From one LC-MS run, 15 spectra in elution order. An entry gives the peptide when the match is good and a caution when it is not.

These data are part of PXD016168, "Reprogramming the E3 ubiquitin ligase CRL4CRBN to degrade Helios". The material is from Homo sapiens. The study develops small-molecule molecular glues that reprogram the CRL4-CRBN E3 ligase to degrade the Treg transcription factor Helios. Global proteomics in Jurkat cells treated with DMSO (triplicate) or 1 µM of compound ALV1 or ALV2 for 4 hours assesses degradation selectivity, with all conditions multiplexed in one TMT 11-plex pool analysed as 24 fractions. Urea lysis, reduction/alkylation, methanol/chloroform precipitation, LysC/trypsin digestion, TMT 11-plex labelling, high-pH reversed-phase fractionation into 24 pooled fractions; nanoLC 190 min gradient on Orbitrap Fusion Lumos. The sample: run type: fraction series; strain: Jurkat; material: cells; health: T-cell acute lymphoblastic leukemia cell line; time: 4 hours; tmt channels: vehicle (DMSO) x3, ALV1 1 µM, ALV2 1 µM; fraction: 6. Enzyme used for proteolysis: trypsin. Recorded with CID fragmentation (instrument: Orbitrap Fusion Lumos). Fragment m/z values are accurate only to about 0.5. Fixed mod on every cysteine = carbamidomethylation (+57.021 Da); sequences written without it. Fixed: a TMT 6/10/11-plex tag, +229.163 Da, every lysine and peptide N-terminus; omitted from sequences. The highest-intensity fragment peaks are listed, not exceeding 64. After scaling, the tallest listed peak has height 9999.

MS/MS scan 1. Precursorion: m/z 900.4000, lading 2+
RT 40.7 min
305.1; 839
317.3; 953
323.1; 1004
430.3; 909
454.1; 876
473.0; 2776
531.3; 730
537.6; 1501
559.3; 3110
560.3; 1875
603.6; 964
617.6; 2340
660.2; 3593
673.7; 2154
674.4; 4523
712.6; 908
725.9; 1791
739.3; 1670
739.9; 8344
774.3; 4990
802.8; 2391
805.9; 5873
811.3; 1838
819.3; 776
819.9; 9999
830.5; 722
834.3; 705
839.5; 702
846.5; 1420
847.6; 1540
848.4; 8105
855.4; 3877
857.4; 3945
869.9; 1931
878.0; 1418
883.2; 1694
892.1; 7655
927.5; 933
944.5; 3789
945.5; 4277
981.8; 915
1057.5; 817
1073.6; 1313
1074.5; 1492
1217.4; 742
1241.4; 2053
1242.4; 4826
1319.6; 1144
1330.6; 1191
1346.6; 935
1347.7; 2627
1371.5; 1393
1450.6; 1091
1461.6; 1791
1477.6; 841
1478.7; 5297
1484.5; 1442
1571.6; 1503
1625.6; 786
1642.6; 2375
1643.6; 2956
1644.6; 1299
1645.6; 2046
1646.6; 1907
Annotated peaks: 305.1 y3-H2O; 317.3 b1; 323.1 y3; 430.3 b2; 454.1 y4; 473.0 b6^2; 531.3 a3; 537.6 b7^2; 559.3 b3; 617.6 b8^2; 819.3 b11^2; 927.5 b6-NH3; 944.5 b6; 1073.6 b7; 1241.4 y10; 1346.6 b9; 1477.6 b10
Match: SLENRDECLMCGS
Confidence: 0.99
Not ruled out: -
Cleavages seen: 9 of 12; Protein match: Ribonucleoside-diphosphate reductase large subunit (RRM1, P23921); Species: Homo sapiens; Precursor neutral mass: 1798.785 Da

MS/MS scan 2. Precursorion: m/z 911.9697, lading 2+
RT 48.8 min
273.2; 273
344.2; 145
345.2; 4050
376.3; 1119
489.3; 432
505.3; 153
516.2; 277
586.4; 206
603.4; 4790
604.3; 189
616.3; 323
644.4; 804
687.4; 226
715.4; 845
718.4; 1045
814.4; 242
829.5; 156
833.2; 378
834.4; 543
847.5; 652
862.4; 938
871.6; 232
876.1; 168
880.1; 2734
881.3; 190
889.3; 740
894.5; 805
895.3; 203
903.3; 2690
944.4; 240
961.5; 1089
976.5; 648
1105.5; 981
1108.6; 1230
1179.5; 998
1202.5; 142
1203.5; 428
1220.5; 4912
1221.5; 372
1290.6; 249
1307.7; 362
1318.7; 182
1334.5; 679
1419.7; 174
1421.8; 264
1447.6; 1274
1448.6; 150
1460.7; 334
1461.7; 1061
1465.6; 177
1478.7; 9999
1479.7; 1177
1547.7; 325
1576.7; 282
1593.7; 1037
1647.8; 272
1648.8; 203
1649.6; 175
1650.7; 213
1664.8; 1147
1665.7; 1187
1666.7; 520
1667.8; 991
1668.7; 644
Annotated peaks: 345.2 b1; 376.3 y1; 489.3 y2; 516.2 b3; 586.4 y3-NH3; 603.4 y3; 604.3 y3 iso1; 616.3 a4; 644.4 b4; 687.4 a5; 715.4 b5; 718.4 y4; 829.5 y5-H2O; 834.4 a6; 847.5 y5; 862.4 b6; 903.3 p-H2O^2; 944.4 y6-NH3; 961.5 y6; 976.5 b7; 1105.5 b8; 1108.6 y7; 1179.5 y8; 1202.5 b9-H2O; 1203.5 b9-NH3; 1220.5 b9; 1221.5 b9 iso1; 1290.6 y9-NH3; 1307.7 y9; 1334.5 b10; 1421.8 y10; 1447.6 b11; 1448.6 b11 iso1; 1460.7 y11-H2O; 1461.7 y11-NH3; 1478.7 y11; 1479.7 y11 iso1
Match: N(+0.98)GNQAFNEDNLK
Confidence: 0.95
Not ruled out: -
Cleavages seen: 11 of 11; Protein match: Ragulator complex protein LAMTOR2 (LAMTOR2, Q9Y2Q5); Species: Homo sapiens; Precursor neutral mass: 1821.925 Da

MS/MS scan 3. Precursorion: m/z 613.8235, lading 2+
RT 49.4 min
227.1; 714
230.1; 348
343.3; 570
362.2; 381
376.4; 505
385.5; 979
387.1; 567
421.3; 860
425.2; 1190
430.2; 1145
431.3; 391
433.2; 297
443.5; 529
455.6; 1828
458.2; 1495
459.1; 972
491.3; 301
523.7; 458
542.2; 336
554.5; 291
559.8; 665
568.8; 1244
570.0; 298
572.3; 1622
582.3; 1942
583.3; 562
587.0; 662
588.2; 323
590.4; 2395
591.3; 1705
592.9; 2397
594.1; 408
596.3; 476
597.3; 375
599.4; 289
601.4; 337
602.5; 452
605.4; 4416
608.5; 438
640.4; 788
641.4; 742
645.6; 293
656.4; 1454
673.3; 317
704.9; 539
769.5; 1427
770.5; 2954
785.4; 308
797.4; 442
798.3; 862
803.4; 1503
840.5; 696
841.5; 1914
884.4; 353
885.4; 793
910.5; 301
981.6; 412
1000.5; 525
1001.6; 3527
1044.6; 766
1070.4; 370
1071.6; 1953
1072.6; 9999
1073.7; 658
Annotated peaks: 227.1 y2; 343.3 b1; 387.1 y3; 430.2 b2; 431.3 b2 iso1; 458.2 y4; 640.4 b4; 769.5 b5; 797.4 y7; 840.5 b6; 884.4 y8; 1000.5 b7; 1071.6 b8
Match: LSPLEACAH
Confidence: 0.99
Not ruled out: -
Cleavages seen: 7 of 8; Protein match: Glycogen synthase kinase-3 alpha (GSK3A, P49840); Species: Homo sapiens; Precursor neutral mass: 1225.632 Da

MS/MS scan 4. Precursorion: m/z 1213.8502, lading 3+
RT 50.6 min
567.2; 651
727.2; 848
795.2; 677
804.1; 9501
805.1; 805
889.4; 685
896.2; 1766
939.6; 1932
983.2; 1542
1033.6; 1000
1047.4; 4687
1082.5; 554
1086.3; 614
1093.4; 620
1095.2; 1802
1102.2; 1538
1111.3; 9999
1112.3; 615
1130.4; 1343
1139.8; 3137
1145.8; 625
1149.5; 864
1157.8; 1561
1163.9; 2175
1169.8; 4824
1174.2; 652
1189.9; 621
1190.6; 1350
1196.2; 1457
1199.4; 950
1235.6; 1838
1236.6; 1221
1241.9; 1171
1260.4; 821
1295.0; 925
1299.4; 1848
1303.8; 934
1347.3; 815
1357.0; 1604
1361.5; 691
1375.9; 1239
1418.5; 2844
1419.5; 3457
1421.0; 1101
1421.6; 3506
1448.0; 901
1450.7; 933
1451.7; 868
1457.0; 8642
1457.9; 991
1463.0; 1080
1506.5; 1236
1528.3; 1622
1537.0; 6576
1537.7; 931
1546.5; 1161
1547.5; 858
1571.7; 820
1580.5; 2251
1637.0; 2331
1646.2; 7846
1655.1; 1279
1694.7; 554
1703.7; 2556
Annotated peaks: 567.2 y5; 727.2 y6; 804.1 b15^2; 889.4 b7; 896.2 b17^2; 939.6 b18^2; 983.2 b19^2; 1033.6 b9; 1047.4 b20^2; 1111.3 b21^2; 1139.8 b22^2; 1145.8 y21^2; 1235.6 b11; 1236.6 b11 iso1; 1241.9 b24^2; 1260.4 y24^2; 1295.0 y25-H2O^2; 1303.8 y25^2; 1357.0 b26^2; 1361.5 y12; 1375.9 y27^2; 1418.5 y13; 1419.5 y28^2; 1421.6 b27^2; 1450.7 b14; 1451.7 b14 iso1; 1457.0 b28^2; 1463.0 y29^2; 1506.5 y30^2; 1528.3 b29-H2O^2; 1537.0 b29^2; 1546.5 y14; 1547.5 y14 iso1; 1571.7 b30-H2O^2; 1580.5 b30^2; 1646.2 b31^2; 1655.1 y33^2; 1694.7 b32-H2O^2; 1703.7 b32^2 or b16
Match: TPSLSSSGSSDGGTRPSSSQ(+0.98)QGFGDDEACSMDTN
Confidence: 0.55
Not ruled out: TPSLSSSGSSDGGTRPSSSQQ(+0.98)GFGDDEACSMDTN - 0.25; TPSLSSSGSSDGGTRPSSSQQGFGDDEACSMDTN at M+1 - 0.10
Protein match: Ubiquitin carboxyl-terminal hydrolase 4 (USP4, Q13107); Species: Homo sapiens; Precursor neutral mass: 3638.529 Da

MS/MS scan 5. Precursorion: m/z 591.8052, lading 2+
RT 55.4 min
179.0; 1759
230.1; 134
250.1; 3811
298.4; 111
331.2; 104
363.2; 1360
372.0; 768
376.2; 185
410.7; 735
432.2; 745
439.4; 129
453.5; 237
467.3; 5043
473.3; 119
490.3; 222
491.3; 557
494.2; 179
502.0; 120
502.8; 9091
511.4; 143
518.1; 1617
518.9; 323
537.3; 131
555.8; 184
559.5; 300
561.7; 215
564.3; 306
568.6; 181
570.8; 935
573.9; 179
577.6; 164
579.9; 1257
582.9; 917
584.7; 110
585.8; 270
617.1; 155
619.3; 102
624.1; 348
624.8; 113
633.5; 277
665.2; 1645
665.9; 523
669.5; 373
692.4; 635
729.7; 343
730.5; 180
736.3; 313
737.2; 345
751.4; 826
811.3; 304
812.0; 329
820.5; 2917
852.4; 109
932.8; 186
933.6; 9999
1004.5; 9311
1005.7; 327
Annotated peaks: 179.0 y1; 250.1 y2; 363.2 y3; 432.2 b2; 491.3 y4; 582.9 p-H2O^2; 692.4 b4; 751.4 y6; 820.5 b5; 933.6 b6; 1004.5 b7; 1005.7 b7 iso1
Match: TTPYQIAC
Confidence: 0.99
Not ruled out: -
Cleavages seen: 5 of 7; Protein match: Threonine--tRNA ligase 1, cytoplasmic (TARS1, P26639); Species: Homo sapiens; Precursor neutral mass: 1181.596 Da

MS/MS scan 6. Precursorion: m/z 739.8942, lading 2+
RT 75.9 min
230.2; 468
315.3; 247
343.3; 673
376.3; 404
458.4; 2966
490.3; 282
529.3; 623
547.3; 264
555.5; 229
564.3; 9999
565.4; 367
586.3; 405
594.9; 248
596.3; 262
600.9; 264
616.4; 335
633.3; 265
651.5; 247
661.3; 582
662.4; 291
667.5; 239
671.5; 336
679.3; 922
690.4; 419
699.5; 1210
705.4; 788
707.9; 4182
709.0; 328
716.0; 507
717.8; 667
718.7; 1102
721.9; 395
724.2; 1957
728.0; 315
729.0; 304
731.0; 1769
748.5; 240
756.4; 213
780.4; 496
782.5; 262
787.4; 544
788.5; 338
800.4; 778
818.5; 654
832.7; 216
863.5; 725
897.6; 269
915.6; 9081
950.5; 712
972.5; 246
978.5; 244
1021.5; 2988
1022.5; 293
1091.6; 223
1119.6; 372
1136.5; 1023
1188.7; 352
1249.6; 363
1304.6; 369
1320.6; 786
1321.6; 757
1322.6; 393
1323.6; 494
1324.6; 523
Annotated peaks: 315.3 a1; 343.3 b1; 458.4 b2; 490.3 y5-NH3; 529.3 b3; 547.3 y6-NH3; 564.3 y6; 565.4 y6 iso1; 586.3 b4; 661.3 y7-H2O; 671.5 a5; 679.3 y7; 699.5 b5; 731.0 p-H2O^2; 780.4 y8; 782.5 b6-H2O; 800.4 b6; 897.6 b7-H2O; 915.6 b7; 950.5 y10; 972.5 b8; 1021.5 y11; 1022.5 y11 iso1; 1091.6 a9; 1136.5 y12; 1304.6 b12
Match: LDAGLTN(+0.98)GFGGAR
Confidence: 0.99
Not ruled out: -
Cleavages seen: 9 of 12; Protein match: Bromodomain-containing protein 1 (BRD1, O95696); Species: Homo sapiens; Precursor neutral mass: 1477.774 Da

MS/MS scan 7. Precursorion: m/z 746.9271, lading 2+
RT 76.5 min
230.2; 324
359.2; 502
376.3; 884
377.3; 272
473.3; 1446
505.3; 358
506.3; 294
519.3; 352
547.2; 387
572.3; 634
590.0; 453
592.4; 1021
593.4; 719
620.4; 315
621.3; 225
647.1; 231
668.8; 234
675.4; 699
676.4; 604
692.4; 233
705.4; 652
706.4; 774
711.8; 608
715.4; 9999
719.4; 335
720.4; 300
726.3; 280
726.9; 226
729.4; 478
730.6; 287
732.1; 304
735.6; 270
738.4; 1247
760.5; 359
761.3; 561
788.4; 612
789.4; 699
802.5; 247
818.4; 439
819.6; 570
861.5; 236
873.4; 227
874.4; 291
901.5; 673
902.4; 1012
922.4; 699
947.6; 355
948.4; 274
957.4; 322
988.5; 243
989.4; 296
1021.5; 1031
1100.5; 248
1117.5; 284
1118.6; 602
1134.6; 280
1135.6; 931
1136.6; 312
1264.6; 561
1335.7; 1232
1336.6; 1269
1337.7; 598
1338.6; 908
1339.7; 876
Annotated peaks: 376.3 y1; 377.3 y1 iso1; 505.3 y2; 519.3 a3; 547.2 b3; 592.4 y3; 675.4 b4; 705.4 y4; 788.4 b5; 901.5 b6; 988.5 b7; 1100.5 b8-NH3; 1117.5 b8; 1134.6 y8
Match: EGMQLISEK
Confidence: 0.99
Not ruled out: -
Cleavages seen: 7 of 8; Protein match: Spectrin beta chain, non-erythrocytic 1 (SPTBN1, Q01082); Species: Homo sapiens; Precursor neutral mass: 1491.840 Da

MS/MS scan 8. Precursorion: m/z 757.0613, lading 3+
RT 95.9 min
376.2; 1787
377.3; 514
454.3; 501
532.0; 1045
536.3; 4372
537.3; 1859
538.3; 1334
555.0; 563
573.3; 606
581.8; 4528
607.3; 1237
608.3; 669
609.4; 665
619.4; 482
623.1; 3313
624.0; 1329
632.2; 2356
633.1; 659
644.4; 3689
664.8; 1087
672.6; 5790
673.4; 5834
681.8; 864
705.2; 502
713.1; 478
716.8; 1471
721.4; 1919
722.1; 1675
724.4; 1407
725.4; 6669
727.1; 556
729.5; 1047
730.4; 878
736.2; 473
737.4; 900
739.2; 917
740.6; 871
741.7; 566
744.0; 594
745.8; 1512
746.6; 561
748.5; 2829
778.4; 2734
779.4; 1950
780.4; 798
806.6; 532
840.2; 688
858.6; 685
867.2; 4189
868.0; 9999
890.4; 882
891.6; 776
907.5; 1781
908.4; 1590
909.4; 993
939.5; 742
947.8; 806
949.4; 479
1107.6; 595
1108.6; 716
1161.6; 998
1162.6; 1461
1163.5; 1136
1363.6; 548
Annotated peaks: 376.2 y1; 454.3 y6^2; 532.0 b7^2; 536.3 y2; 537.3 y2 iso1; 607.3 y3; 619.4 b3; 623.1 b9-H2O^2; 632.2 b9^2; 672.6 b10-H2O^2; 681.8 b10^2; 721.4 y4; 725.4 y11^2; 745.8 b11^2; 778.4 y5; 867.2 b14^2; 890.4 y6-NH3; 907.5 y6; 1107.6 y8; 1161.6 b8
Match: M(+15.99)ELSLENVTVEGNACK at M+1
Confidence: 0.98
Not ruled out: -
Cleavages seen: 11 of 15; Protein match: Telomere-associated protein RIF1 (RIF1, Q5UIP0); Species: Homo sapiens; Precursor neutral mass: 2268.162 Da (M+1 peak)

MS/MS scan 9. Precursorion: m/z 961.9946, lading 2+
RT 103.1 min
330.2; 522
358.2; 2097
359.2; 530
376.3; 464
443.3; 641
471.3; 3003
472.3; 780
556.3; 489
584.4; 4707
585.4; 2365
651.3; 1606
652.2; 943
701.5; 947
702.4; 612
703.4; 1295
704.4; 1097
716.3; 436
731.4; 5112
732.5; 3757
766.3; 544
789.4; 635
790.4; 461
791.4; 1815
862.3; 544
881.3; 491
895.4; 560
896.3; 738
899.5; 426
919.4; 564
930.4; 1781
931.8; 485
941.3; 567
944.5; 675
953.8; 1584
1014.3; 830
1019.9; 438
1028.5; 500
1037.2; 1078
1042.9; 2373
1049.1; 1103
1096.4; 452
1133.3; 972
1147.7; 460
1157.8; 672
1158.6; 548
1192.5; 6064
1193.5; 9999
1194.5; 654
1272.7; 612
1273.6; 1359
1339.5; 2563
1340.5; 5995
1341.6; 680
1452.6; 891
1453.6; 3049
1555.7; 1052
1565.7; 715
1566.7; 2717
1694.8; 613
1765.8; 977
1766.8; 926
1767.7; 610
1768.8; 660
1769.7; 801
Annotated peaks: 330.2 a1; 358.2 b1; 359.2 b1 iso1; 443.3 a2; 471.3 b2; 472.3 b2 iso1; 556.3 a3; 584.4 b3; 585.4 b3 iso1; 651.3 y7; 703.4 a4; 731.4 b4; 766.3 y8; 895.4 y9; 899.5 b6; 1028.5 b7; 1157.8 b8; 1158.6 b8 iso1; 1192.5 y12; 1272.7 b9; 1339.5 y13; 1452.6 y14; 1565.7 y15
Match: QLLFPAEEDN(-17.03)GAGPPR
Confidence: 0.65
Not ruled out: -
Precursor neutral mass: 1921.975 Da

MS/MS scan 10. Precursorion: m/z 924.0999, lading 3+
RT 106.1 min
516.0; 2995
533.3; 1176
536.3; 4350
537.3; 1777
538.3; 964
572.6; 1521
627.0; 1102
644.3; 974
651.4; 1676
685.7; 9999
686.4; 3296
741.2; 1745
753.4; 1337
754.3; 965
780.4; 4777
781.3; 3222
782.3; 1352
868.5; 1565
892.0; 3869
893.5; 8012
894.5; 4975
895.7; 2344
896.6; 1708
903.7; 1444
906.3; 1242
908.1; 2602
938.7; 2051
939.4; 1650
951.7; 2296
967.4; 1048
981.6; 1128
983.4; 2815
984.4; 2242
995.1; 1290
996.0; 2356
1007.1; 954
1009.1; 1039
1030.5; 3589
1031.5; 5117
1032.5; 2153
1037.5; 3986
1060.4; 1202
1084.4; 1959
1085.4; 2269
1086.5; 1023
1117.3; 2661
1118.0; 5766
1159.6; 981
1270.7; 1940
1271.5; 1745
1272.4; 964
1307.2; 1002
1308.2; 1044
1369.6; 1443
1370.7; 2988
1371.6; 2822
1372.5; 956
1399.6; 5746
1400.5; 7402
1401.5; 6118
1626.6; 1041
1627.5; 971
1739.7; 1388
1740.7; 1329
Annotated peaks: 516.0 y6^2; 533.3 b3-H2O; 536.3 y2; 537.3 y2 iso1; 572.6 y7^2; 651.4 y3; 685.7 y9^2; 753.4 b5; 780.4 y4; 868.5 b6; 893.5 y5; 894.5 y5 iso1; 938.7 b14^2; 983.4 b7; 984.4 b7 iso1; 995.1 b15^2; 1030.5 y6; 1084.4 b8; 1117.3 b17^2; 1369.6 y9; 1399.6 b10
Match: GYTSDDDTWEPEIHLEDCK at M+2
Confidence: 0.99
Not ruled out: -
Cleavages seen: 11 of 18; Protein match: M-phase phosphoprotein 8 (MPHOSPH8, Q99549); Species: Homo sapiens; Precursor neutral mass: 2769.278 Da (M+2 peak)

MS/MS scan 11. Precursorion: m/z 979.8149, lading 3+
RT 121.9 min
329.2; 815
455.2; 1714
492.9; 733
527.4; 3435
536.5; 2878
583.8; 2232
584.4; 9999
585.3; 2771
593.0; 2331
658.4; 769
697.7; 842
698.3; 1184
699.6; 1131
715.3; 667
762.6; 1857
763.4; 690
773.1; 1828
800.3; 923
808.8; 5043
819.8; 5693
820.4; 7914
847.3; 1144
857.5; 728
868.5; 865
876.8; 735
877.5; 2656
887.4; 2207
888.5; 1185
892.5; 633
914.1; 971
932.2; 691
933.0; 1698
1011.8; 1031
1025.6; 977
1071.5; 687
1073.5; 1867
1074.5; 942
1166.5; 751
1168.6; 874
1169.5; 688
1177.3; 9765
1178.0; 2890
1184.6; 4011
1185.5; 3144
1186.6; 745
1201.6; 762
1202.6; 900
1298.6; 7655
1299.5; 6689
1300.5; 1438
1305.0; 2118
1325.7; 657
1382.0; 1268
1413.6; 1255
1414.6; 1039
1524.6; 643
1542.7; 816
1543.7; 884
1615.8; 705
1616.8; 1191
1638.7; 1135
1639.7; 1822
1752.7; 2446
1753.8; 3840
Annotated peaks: 329.2 b1; 492.9 b6^2; 536.5 b7^2; 584.4 y5; 585.3 y5 iso1; 593.0 b8^2; 697.7 y18^3 or b10^2; 762.6 b11^2; 800.3 y7; 819.8 b12^2; 847.3 b5; 876.8 y15^2; 887.4 y8; 888.5 y8 iso1; 1025.6 b15^2; 1071.5 b7; 1073.5 y9; 1074.5 y9 iso1; 1166.5 b8-H2O; 1177.3 b18^2; 1184.6 b8; 1185.5 b8 iso1; 1201.6 y10; 1298.6 y11; 1299.5 y11 iso1; 1305.0 y22^2; 1382.0 b22^2; 1413.6 y12; 1414.6 y12 iso1; 1524.6 y13-H2O; 1542.7 y13; 1543.7 y13 iso1; 1638.7 b12; 1752.7 y15
Match: VPCCTHSLPIEDPQWSTDPAQIR at M+1
Confidence: 0.95
Not ruled out: -
Cleavages seen: 14 of 22; Protein match: Protein TESPA1 (TESPA1, A2RU30); Species: Homo sapiens; Precursor neutral mass: 2936.423 Da (M+1 peak)

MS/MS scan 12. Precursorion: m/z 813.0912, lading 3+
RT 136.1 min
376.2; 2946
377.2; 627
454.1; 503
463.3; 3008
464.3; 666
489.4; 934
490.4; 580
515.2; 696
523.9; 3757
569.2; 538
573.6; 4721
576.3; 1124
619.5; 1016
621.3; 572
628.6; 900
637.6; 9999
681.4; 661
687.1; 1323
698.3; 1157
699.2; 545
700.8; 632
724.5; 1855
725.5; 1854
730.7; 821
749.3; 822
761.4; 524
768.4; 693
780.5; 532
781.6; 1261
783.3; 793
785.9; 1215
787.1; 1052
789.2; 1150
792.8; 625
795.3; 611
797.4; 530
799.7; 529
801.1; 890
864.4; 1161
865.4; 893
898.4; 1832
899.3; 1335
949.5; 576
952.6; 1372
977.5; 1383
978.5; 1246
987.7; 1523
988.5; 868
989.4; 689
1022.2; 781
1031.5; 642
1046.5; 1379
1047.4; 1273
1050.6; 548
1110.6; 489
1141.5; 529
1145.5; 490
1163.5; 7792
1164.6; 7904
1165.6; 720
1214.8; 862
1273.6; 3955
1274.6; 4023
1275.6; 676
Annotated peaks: 376.2 y1; 377.2 y1 iso1; 463.3 y2; 464.3 y2 iso1; 489.4 b6^2; 573.6 b8-H2O^2; 576.3 y3; 621.3 b3; 637.6 y9^2; 687.1 y10^2; 730.7 y11^2; 749.3 b4; 864.4 b5; 949.5 y6; 977.5 b6; 987.7 b15^2; 1046.5 b7-H2O; 1145.5 b8-H2O; 1163.5 b8; 1273.6 y9
Match: EDFQDISVPVQEDELSK at M+1
Confidence: 0.99
Not ruled out: -
Cleavages seen: 10 of 16; Protein match: Ubiquitin carboxyl-terminal hydrolase 1 (USP1, O94782); Species: Homo sapiens; Precursor neutral mass: 2436.252 Da (M+1 peak)

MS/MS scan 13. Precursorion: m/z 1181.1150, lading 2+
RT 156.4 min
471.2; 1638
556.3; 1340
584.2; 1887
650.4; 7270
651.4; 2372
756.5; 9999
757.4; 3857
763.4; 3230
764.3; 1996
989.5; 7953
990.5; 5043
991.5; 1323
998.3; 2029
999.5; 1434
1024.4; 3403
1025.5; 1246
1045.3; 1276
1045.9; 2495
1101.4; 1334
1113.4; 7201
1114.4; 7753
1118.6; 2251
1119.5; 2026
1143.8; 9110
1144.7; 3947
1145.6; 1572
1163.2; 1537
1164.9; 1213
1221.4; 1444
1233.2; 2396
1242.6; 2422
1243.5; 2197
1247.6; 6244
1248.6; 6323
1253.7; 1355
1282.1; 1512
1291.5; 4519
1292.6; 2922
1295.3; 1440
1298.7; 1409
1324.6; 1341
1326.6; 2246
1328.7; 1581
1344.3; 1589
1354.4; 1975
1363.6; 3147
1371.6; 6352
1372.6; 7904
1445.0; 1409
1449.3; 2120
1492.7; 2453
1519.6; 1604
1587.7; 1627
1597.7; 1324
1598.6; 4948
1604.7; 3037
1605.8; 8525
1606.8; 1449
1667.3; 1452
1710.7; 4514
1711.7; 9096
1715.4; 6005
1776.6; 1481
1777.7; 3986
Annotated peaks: 471.2 b3; 556.3 a4; 584.2 b4; 650.4 y6; 651.4 y6 iso1; 756.5 b6; 757.4 b6 iso1; 763.4 y7; 764.3 y7 iso1; 989.5 y9; 990.5 y9 iso1; 998.3 b8; 999.5 b8 iso1; 1113.4 b9; 1118.6 y10; 1242.6 b10; 1243.5 b10 iso1; 1247.6 y11; 1371.6 b11; 1587.7 y14-NH3; 1597.7 b13; 1604.7 y14; 1710.7 b14; 1776.6 y16
Match: GPSIGDIEDEEPELPPAIPR at M+1
Confidence: 0.90
Not ruled out: -
Cleavages seen: 9 of 19; Protein match: Mitogen-activated protein kinase kinase kinase kinase 1 (MAP4K1, Q92918); Species: Homo sapiens; Precursor neutral mass: 2360.215 Da (M+1 peak)

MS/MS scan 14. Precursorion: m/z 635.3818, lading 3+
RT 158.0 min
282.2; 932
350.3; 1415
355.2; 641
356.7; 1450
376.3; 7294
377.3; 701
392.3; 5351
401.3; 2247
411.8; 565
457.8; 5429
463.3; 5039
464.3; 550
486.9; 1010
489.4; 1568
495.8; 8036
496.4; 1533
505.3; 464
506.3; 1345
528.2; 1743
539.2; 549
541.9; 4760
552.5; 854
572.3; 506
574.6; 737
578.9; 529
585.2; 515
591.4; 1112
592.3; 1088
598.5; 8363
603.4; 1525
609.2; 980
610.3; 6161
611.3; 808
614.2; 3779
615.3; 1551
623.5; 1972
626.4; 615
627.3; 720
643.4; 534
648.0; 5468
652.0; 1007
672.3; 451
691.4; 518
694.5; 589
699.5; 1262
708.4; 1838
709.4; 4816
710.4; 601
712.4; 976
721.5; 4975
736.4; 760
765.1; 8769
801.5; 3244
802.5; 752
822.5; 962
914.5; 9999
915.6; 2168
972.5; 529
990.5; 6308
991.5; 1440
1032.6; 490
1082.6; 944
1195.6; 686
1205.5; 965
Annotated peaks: 355.2 y4^2; 376.3 y1; 377.3 y1 iso1; 392.3 b7-H2O^2; 401.3 b7^2; 411.8 y5^2; 457.8 b8^2; 463.3 y2; 464.3 y2 iso1; 486.9 y7-H2O^2; 495.8 y7^2; 506.3 b9^2; 541.9 b10^2; 552.5 y8^2; 572.3 b4; 578.9 y9-H2O^2; 598.5 b11^2; 610.3 y3; 611.3 y3 iso1; 643.4 b5; 648.0 b12^2; 691.4 y4-H2O; 709.4 y4; 710.4 y4 iso1; 712.4 b6-H2O or b13-H2O^2; 721.5 b13^2; 765.1 b14^2; 801.5 b7; 802.5 b7 iso1; 822.5 y5; 914.5 b8; 915.6 b8 iso1; 972.5 y7-H2O; 990.5 y7; 991.5 y7 iso1; 1082.6 b10; 1195.6 b11
Match: SALAASALPALVM(+15.99)SK
Confidence: 0.99
Not ruled out: -
Cleavages seen: 10 of 14; Protein match: Large ribosomal subunit protein uL4 (RPL4, P36578); Species: Homo sapiens; Precursor neutral mass: 1903.124 Da

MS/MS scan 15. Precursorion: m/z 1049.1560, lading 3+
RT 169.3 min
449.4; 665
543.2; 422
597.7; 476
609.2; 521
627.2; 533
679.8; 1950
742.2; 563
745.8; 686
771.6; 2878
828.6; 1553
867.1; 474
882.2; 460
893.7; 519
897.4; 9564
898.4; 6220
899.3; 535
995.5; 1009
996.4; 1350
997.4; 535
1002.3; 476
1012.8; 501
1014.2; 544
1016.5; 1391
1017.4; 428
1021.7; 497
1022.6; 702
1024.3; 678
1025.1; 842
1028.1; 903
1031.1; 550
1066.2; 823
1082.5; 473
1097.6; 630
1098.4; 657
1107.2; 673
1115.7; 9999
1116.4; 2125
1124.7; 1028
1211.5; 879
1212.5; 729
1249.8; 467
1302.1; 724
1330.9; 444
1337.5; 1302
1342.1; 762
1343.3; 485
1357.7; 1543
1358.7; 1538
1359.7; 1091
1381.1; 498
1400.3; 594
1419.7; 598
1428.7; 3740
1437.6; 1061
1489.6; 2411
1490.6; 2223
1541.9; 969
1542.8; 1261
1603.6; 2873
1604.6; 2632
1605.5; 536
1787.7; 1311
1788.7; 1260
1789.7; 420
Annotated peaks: 449.4 y8^2; 543.2 y5; 679.8 y12^2 or b9^2; 771.6 y14^2; 828.6 y15^2; 882.2 b5; 897.4 y8; 898.4 y8 iso1; 995.5 b6; 996.4 y9; 997.4 y9 iso1; 1024.3 b15^2; 1082.5 b7; 1097.6 y10; 1115.7 b17-H2O^2; 1124.7 b17^2; 1211.5 b8; 1212.5 b8 iso1; 1337.5 b21^2; 1357.7 y12; 1437.6 b23^2; 1489.6 b10; 1490.6 b10 iso1; 1541.9 y14; 1603.6 b11; 1604.6 b11 iso1; 1787.7 b13; 1788.7 b13 iso1
Match: ECTM(+15.99)DLSEFMNPSPYTVPQEASLPR at M+1
Confidence: 0.60
Not ruled out: ECTM(+15.99)DLSEFMN(+0.98)PSPYTVPQEASLPR - 0.40
Protein match: H(+)/Cl(-) exchange transporter 7 (CLCN7, P51798); Species: Homo sapiens; Precursor neutral mass: 3144.446 Da (M+1 peak)